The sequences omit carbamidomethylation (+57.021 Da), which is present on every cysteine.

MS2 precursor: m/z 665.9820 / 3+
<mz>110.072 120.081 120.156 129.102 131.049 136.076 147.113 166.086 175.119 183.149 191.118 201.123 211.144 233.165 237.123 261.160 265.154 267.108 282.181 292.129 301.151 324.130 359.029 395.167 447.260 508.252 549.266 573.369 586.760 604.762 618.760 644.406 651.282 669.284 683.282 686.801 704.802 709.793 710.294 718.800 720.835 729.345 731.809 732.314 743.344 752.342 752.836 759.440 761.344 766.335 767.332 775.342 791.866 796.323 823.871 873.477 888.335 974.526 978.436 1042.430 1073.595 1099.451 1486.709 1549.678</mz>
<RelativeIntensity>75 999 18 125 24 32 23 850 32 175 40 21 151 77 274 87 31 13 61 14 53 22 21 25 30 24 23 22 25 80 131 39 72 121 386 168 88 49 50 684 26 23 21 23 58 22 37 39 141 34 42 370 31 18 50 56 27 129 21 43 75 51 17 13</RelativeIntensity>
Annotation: 110.072 = imm(H), 120.081 = imm(F), 166.086 = y1, 183.149 = internal LP-28, 211.144 = internal LP, 237.123 = y2, 267.108 = internal HE, 282.181 = internal ALP, 301.151 = b3, 324.130 = internal GHE, 395.167 = internal GHEA, 447.260 = y4, 549.266 = b5, 618.760 = b11^2, 683.282 = b12^2, 709.793 = b13-18^2, 710.294 = b13-17^2, 718.800 = b13^2, 766.335 = b14-18^2, 775.342 = b14^2, 796.323 = b7, 823.871 = b15^2, 978.436 = b9-64, 1042.430 = b9, 1099.451 = b10, 1549.678 = b14
Leading candidate: KGDTFSCM[+15.9949]VGHEALPLAF - firm
Mods: oxidation on M8
Formula: C88H134N22O27S2
Precursor error: +0.6 ppm
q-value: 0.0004
Cleavage: one end was not made by the enzyme

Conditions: Taxonomy: Homo sapiens. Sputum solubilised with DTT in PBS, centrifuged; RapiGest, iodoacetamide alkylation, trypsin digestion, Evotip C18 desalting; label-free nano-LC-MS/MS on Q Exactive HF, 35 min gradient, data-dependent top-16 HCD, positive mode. Recorded for this sample: material: sputum. Protein cleavage by trypsin. Source instrument: Q Exactive HF.